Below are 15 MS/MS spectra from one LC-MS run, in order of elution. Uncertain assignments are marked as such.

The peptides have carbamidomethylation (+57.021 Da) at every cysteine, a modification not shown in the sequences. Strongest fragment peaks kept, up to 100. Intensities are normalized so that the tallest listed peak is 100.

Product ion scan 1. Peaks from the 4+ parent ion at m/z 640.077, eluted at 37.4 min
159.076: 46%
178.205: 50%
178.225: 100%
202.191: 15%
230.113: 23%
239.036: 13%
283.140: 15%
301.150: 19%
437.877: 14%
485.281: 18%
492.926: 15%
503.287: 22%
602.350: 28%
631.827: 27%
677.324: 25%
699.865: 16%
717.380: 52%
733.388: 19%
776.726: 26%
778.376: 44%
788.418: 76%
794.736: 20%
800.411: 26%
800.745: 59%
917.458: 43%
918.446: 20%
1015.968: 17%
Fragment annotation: 503.287 y4, 602.350 y5 +V, 717.380 y6 +D, 788.418 y7 +A, 917.458 y8 +E, 677.324 y16+++, 776.726 y19+++ +AVK, 800.411 y20+++ +A, 159.076 b2 +SA, 230.113 b3 +A, 301.150 b4 +A, 699.865 b12++, 485.281 y4-H2O, 283.140 b4-H2O, 800.745 y20+++ isotope
Candidate: SAAAVKNEKEQK[+114.0429]NQEADVQEVK
Posterior probability: 45%
Other candidates: SAAAVK[+114.0429]NEKEQKNQEADVQEVK (25%); SAAAVKNEK[+114.0429]EQKNQEADVQEVK (20%)
Localization is not certain.

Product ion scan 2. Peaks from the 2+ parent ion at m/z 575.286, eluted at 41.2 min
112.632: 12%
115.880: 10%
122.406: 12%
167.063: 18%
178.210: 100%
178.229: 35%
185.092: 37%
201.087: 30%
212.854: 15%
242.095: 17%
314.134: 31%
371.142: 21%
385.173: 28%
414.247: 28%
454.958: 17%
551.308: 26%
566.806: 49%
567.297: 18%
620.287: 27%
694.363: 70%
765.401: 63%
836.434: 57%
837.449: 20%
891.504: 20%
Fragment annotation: 694.363 y5, 765.401 y6 +A, 836.434 y7 +A, 185.092 b2 +[+42.0106]-AA, 314.134 b3 +E, 385.173 b4 +A
Candidate: [+42.0106]-AAEAAGGK[+114.0429]YR
Posterior probability: 90%

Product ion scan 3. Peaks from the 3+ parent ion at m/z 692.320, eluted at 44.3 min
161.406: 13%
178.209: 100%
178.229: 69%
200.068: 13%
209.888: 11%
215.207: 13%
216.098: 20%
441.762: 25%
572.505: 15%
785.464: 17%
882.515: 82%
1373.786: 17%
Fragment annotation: 785.464 y6, 882.515 y7 +P, 441.762 y7++, 216.098 b2 +SQ
Candidate: SQSGEDESMNQPGPIK[+114.0429]TR
Posterior probability: 60%

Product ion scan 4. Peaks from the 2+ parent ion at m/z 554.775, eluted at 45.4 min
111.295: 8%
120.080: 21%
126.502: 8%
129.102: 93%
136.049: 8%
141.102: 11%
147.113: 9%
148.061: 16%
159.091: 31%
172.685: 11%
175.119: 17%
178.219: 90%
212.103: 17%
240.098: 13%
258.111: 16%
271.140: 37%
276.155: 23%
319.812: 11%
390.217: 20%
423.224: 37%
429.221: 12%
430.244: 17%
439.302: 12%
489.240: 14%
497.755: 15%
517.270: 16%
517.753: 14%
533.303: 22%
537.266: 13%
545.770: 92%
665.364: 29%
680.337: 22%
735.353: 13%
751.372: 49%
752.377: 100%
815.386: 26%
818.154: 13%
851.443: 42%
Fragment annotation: 148.061 y1 +E, 276.155 y2 +K, 423.224 y3 +F, 665.364 y4 +K[+114.0429], 851.443 y5 +W, 258.111 b2 +QE, 240.098 b2-H2O, 815.386 b5-H2O, 545.770 parent-H2O++, 120.080 immonium F, 159.091 immonium W
Candidate: QEWK[+114.0429]FKE
Posterior probability: 99%

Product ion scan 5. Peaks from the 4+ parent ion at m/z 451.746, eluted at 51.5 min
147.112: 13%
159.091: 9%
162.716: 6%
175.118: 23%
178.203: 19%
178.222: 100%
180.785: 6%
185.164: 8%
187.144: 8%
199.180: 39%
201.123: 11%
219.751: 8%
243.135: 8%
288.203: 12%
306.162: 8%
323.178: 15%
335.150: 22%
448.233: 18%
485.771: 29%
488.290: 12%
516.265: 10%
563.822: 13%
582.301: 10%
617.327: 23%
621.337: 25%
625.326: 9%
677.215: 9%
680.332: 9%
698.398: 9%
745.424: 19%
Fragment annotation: 175.118 y1 +R, 288.203 y2 +L, 488.290 y4 +AE, 617.327 y5 +E, 745.424 y6 +K, 485.771 y8++ +PQ, 199.180 a2
Candidate: LLSK[+114.0429]YDPQKEAELR
Posterior probability: 90%

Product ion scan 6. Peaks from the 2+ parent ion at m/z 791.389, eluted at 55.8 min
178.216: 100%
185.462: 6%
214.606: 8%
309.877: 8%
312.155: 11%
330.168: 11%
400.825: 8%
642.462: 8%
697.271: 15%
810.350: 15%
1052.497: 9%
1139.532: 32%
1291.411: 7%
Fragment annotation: 697.271 y5, 810.350 y6 +L, 1052.497 y7 +K[+114.0429], 1139.532 y8 +S, 330.168 b3 +ETV, 312.155 b3-H2O
Candidate: ETVISK[+114.0429]LTTCCR
Posterior probability: 90%

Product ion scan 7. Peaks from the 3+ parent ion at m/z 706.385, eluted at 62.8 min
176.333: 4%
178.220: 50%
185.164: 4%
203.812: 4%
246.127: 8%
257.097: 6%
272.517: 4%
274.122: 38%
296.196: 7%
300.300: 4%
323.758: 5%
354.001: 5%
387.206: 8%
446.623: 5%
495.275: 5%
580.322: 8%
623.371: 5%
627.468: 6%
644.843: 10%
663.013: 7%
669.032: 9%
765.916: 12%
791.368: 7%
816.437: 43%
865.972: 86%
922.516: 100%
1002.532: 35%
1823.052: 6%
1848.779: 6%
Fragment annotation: 495.275 y8++, 580.322 y10++ +GI, 644.843 y11++ +E, 765.916 y12++ +K[+114.0429], 816.437 y13++ +T, 865.972 y14++ +V, 922.516 y15++ +I, 1002.532 y16++ +C, 274.122 b2 +IC, 387.206 b3 +I, 246.127 a2
Candidate: ICIVTK[+114.0429]EGIREETVSLR
Posterior probability: 99%

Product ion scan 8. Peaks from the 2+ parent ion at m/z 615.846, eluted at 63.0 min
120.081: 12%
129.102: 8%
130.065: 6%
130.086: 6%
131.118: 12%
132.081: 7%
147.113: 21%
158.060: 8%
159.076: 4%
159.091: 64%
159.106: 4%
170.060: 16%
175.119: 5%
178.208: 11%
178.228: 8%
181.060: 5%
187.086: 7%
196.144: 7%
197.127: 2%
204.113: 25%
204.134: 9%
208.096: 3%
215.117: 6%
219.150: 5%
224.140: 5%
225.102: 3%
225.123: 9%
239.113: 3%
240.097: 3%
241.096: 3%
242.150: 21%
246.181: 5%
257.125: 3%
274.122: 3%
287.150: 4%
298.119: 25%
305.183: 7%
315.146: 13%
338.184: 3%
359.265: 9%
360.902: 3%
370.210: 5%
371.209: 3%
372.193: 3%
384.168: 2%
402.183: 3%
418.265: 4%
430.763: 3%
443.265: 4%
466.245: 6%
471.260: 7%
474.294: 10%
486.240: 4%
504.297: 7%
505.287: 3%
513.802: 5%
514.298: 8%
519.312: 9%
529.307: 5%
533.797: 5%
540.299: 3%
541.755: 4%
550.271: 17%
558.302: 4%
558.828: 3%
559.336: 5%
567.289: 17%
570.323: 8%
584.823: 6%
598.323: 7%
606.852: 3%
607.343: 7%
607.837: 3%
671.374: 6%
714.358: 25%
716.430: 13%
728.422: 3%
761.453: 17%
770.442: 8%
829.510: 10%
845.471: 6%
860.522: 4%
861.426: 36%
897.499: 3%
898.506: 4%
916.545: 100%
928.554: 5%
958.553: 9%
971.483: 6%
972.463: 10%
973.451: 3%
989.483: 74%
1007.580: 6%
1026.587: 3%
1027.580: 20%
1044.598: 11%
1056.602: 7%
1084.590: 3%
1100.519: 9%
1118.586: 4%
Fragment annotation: 147.113 y1 +K, 246.181 y2 +V, 359.265 y3 +L, 474.294 y4 +D, 716.430 y5 +K[+114.0429], 829.510 y6 +L, 916.545 y7 +S, 1044.598 y8 +Q, 315.146 b2 +WQ, 1084.590 b8, 129.102 y1-H2O, 130.086 y1-NH3, 1026.587 y8-H2O, 1027.580 y8-NH3, 513.802 y8-H2O++, 514.298 y8-NH3++, 298.119 b2-NH3, 384.168 b3-H2O, 287.150 a2, 443.265 int. SLK[+114.0429], 570.323 int. K[+114.0429]DLV, 159.091 immonium W
Candidate: WQSLK[+114.0429]DLVK
Posterior probability: 99%

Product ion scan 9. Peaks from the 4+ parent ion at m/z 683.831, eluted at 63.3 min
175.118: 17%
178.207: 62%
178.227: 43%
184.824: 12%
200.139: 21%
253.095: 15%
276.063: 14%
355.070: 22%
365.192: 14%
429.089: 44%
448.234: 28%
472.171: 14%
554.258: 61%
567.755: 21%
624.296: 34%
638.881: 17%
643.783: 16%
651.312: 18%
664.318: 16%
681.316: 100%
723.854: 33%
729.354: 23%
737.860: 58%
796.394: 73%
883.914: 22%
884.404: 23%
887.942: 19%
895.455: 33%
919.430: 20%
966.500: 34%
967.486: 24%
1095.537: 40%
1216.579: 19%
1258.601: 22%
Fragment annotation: 175.118 y1 +R, 554.258 y4 +YSE, 796.394 y5 +K[+114.0429], 895.455 y6 +V, 448.234 y6++, 966.500 y7 +A, 1095.537 y8 +E, 1258.601 y9 +Y, 365.192 b3 +NLH, 624.296 b12++, 681.316 b13++ +N, 737.860 b14++ +I, 883.914 b16++ +YE, 919.430 b17++ +A, 729.354 b14-NH3++, 200.139 a2, 253.095 int. HD
Candidate: NLHDALSGHTSNNIYEAVK[+114.0429]YSER
Posterior probability: 90%

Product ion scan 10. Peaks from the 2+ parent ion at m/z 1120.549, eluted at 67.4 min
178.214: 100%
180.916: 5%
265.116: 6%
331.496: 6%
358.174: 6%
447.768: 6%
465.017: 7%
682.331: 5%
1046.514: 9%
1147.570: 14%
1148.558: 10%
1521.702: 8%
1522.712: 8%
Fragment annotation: 1046.514 y10, 1147.570 y11 +T, 1521.702 y14 +NM[+15.9949]L, 358.174 b3-H2O, 1522.712 y14 isotope
Candidate: EVFTK[+114.0429]NM[+15.9949]LTSSGASFTYVK
Posterior probability: 60%

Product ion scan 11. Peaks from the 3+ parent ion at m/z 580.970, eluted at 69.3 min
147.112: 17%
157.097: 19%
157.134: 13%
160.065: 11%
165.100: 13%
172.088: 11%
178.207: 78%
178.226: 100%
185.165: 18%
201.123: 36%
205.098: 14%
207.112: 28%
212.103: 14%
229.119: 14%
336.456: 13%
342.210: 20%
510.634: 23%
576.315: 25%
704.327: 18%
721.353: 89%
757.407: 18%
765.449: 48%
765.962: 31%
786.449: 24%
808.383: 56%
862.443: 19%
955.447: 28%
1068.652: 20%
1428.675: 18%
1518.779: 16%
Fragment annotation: 147.112 y1 +K, 721.353 y6, 808.383 y7 +S, 955.447 y8 +F, 576.315 b4, 786.449 b6 +PL, 704.327 y6-NH3, 207.112 a2
Candidate: YAK[+114.0429]VPLFSPNFSEK
Posterior probability: 90%

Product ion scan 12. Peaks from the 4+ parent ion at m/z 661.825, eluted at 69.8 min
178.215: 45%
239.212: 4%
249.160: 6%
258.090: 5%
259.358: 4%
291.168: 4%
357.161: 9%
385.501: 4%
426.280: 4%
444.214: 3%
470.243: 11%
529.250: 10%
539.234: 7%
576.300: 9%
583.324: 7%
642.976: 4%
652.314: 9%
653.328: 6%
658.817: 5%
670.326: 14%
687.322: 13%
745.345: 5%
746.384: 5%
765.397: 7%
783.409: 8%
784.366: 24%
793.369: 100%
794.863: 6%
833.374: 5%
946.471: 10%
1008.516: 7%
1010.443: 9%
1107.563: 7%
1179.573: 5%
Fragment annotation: 291.168 y3 +GSK, 576.300 y6 +PTS, 1179.573 y10, 658.817 y11++ +H, 687.322 y12++ +G, 793.369 y14++ +PD, 529.250 y14+++, 670.326 b6, 783.409 b7 +I, 946.471 b8 +Y, 784.366 y14-H2O++, 539.234 b5-H2O, 652.314 b6-H2O, 765.397 b7-H2O, 258.090 int. PC, 357.161 int. PCV, 470.243 int. PCVL, 583.324 int. PCVLI
Candidate: EAPCVLIYIPDGHTK[+114.0429]EMPTSGSK
Posterior probability: 90%

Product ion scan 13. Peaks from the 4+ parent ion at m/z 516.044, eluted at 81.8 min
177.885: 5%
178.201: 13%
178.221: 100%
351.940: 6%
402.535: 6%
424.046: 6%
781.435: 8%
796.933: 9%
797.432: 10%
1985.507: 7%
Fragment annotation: 781.435 y6, 796.933 y12++, 797.432 y12++ isotope
Candidate: IILEPMDLK[+114.0429]IIEHNIR
Posterior probability: 60%

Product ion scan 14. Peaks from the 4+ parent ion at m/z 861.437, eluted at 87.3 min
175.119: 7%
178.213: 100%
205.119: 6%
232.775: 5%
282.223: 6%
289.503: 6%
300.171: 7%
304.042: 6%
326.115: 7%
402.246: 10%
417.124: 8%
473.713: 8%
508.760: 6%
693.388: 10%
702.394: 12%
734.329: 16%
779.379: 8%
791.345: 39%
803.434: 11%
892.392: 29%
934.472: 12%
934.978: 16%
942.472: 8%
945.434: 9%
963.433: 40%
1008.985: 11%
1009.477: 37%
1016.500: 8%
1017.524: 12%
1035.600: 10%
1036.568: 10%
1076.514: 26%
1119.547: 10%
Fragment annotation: 175.119 y1 +R, 402.246 y4 +GAV, 734.329 y7 +GCD, 791.345 y8 +G, 892.392 y9 +T, 963.433 y10 +A, 1076.514 y11 +L, 300.171 b2 +LW, 702.394 b12++, 803.434 b14++ +MA, 934.472 b16++ +FD, 779.379 y16-H2O++, 693.388 b12-H2O++, 934.978 b16++ isotope
Candidate: LWK[+114.0429]AIHTAPVATMAFDPTSTLLATGGCDGAVR
Posterior probability: 90%

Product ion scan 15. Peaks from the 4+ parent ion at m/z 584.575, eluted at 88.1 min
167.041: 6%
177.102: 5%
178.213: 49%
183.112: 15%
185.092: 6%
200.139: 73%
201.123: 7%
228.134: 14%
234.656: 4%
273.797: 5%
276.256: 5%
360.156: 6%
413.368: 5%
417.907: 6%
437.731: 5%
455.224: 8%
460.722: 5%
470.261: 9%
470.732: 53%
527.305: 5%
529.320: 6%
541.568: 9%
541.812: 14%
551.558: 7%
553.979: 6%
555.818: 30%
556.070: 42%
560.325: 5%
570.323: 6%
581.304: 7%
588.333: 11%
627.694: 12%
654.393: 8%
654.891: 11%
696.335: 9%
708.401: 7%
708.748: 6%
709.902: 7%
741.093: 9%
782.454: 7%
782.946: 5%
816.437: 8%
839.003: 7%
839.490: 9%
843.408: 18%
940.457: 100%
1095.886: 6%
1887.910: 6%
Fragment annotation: 588.333 y5, 816.437 y7 +DL, 529.320 y9++ +LK, 654.393 y11++ +HI, 782.454 y13++ +QQ, 839.003 y14++ +L, 627.694 y16+++ +GF, 708.401 y17+++ +K[+114.0429], 555.818 y18++++ +P, 455.224 b3 +DPK[+114.0429], 200.139 y2-H2O, 201.123 y2-NH3, 570.323 y5-H2O, 709.902 y12-NH3++, 185.092 a2, 556.070 y18++++ isotope, 654.891 y11++ isotope
Candidate: DPK[+114.0429]GFLQQHILKDLEQLAK
Posterior probability: 90%

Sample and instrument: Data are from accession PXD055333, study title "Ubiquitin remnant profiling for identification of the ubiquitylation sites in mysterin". The specimen is from Homo sapiens. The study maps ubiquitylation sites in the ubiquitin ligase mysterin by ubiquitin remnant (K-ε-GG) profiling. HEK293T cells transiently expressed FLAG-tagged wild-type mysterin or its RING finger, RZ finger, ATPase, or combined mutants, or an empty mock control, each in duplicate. Sample conditions: strain: HEK293T; material: cells; genotype: mysterin RZ finger mutant (H4509A) overexpression; extract: K-ε-GG ubiquitin remnant peptide enrichment. The proteins had been digested by trypsin. Instrument: Orbitrap Fusion Lumos, HCD.